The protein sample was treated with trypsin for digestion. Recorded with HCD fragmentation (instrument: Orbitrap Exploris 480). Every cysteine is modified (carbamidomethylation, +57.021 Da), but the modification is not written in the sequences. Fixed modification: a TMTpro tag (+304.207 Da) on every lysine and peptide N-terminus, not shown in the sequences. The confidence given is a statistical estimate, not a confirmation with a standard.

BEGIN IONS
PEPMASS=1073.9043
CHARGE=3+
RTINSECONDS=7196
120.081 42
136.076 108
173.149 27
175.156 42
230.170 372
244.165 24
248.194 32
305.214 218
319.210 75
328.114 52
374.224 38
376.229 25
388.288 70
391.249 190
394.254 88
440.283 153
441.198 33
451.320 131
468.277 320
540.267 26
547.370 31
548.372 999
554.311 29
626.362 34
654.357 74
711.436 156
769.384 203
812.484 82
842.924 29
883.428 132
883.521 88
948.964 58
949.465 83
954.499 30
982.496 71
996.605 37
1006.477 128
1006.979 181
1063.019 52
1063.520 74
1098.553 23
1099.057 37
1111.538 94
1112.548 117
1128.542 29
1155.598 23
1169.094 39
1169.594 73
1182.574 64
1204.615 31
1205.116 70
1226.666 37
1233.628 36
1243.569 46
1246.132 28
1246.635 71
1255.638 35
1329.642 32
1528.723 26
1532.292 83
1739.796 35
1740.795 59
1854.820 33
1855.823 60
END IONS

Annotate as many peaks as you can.
548.372	y2
468.277	b1
305.214	whole tag
769.384	b3
1006.979	b14(2+) iso1
711.436	y3
440.283	a1
883.428	b4
451.320	y1
1006.477	b14(2+)
1112.548	b16(2+)
136.076	imm(Y)
1111.538	b6
883.521	y5
949.465	b13(2+) iso1
812.484	y4
654.357	b2
1063.520	b15(2+) iso1
1169.594	b17(2+) iso1
1246.635	b19-NH3(2+)
982.496	b5
1205.116	b18(2+) iso1
1182.574	b7
948.964	b13(2+)
328.114	PDD internal
1063.019	b15(2+)
120.081	imm(F)
1169.094	b17(2+)
996.605	y6
626.362	a2
441.198	PDDL internal
1329.642	b8
1204.615	b18(2+)
954.499	a5
842.924	b11(2+)
1246.132	b19-H2O(2+)
540.267	PDDLV internal

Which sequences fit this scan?
YWDNVEAFQARPDDLVIATYPK - firm, 99%

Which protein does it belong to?
Sulfotransferase 1E1 (SULT1E1, P49888), residues 26 to 47.

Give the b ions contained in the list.
b1, b2, b3, b4, b5, b6, b7, b8, b11, b13, b14, b15, b16, b17 and b18.

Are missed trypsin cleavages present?
Missed sites: 0.

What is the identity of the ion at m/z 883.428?
What appears at m/z 883.428 is b4, namely the first 4 residues (YWDN), charge 1+.